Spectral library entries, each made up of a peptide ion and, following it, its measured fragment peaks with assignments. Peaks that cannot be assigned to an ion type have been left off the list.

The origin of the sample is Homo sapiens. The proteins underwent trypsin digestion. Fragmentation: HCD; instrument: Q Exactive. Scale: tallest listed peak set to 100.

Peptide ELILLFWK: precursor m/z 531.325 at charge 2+
84.045  7 <Imm-E-H2O>; 84.081  6 <Imm-K-NH3>; 86.097  100 <Imm-L/I>; 102.055  2 <a1>; 120.081  16 <Imm-F>; 129.102  6 <y1-H2O>;
130.086  2 <y1-NH3>; 147.112  9 <y1>; 159.092  12 <Imm-W>; 199.180  10 <int(LI-CO)>; 215.139  20 <a2>; 225.123  2 <b2-H2O>;
227.175  10 <int(LI)>; 233.165  2 <int(LF-CO)>; 243.134  7 <b2>; 261.160  1 <int(LF)>; 306.159  2 <int(FW-CO)>; 316.164  2 <y2-NH3>;
333.193  15 <y2>; 334.155  2 <int(FW)>; 338.209  2 <b3-H2O>; 340.259  2 <int(LIL)>; 480.261  8 <y3>; 593.342  8 <y4>;
706.427  7 <y5>; 819.510  2 <y6>
Estimated probability: 0.99

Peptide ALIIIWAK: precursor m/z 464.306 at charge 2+
84.081  13 <Imm-K-NH3>; 86.097  100 <Imm-L/I>; 129.102  17 <y1-H2O>; 130.086  5 <y1-NH3>; 147.113  8 <y1>; 157.134  18 <a2>;
159.092  5 <Imm-W>; 185.128  9 <b2>; 199.180  7 <int(LI-CO)>; 200.140  2 <y2-H2O>; 201.123  3 <y2-NH3>; 218.151  6 <y2>;
227.175  6 <int(LI)>; 258.123  1 <int(WA)>; 300.172  3 <int(IW)>; 404.230  7 <y3>; 517.315  3 <y4>; 630.398  2 <y5>;
743.475  2 <y6>
Estimated probability: 0.99